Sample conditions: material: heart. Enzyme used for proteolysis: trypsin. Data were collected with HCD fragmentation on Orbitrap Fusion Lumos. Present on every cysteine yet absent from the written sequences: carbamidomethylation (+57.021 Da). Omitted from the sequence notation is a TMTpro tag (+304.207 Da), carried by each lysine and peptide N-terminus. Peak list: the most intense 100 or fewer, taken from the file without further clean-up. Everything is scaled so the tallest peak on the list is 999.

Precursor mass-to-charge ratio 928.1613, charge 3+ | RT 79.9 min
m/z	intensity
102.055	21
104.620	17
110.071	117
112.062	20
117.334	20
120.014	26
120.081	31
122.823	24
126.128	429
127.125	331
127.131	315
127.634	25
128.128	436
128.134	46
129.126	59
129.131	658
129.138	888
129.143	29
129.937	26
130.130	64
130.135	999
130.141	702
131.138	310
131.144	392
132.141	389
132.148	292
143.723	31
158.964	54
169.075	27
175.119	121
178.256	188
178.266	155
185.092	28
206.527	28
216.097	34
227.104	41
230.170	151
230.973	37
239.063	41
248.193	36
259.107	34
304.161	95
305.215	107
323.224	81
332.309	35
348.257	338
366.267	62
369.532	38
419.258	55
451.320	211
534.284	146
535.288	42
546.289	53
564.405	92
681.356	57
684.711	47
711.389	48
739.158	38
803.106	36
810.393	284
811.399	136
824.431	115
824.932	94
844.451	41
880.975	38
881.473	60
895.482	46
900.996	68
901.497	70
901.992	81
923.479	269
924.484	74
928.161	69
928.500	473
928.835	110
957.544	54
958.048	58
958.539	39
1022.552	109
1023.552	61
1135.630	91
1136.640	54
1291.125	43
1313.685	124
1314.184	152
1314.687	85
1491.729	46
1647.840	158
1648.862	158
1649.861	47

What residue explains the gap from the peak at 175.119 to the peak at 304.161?
The match is glutamate (E): gap 129.042, residue mass 129.043.

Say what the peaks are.
130.135: reporter ion, 129.138: reporter ion, 130.141: reporter ion, 129.131: reporter ion, 128.128: reporter ion, 126.128: reporter ion, 131.144: reporter ion, 132.141: reporter ion, 127.125: reporter ion, 127.131: reporter ion, 131.138: reporter ion, 132.148: reporter ion, 810.393: b_4, 923.479: b_5, 1647.840: y_11, 534.284: b_2, 811.399: b_4 M+1, 175.119: y_1, 824.431: y_11²⁺, 1022.552: b_6, 305.215: cleaved tag, 304.161: y_2, 824.932: y_11²⁺ M+1, 1135.630: b_7, 924.484: b_5 M+1, 928.161: precursor³⁺, 130.130: reporter ion, 1023.552: b_6 M+1, 881.473: y_12²⁺ M+1, 129.126: reporter ion, 681.356: b_3, 419.258: b_1, 1136.640: b_7 M+1, 546.289: y_4, 711.389: y_9²⁺, 128.134: reporter ion, 895.482: a_5, 535.288: b_2 M+1, 880.975: y_12²⁺, 120.081: Imm-F, 129.143: reporter ion, 102.055: Imm-E

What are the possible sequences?
NDFEIVLPENAEKELEER (0.99)

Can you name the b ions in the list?
b1, b2, b3, b4, b5, b6 and b7.

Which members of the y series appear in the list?
y1, y2, y4, y9, y11 and y12.

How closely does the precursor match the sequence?
Calculation gives m/z 928.1633, hence an error of -2.2 ppm.

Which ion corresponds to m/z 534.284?
m/z 534.284 is due to b_2, that is, the first 2 residues (ND), charge 1+.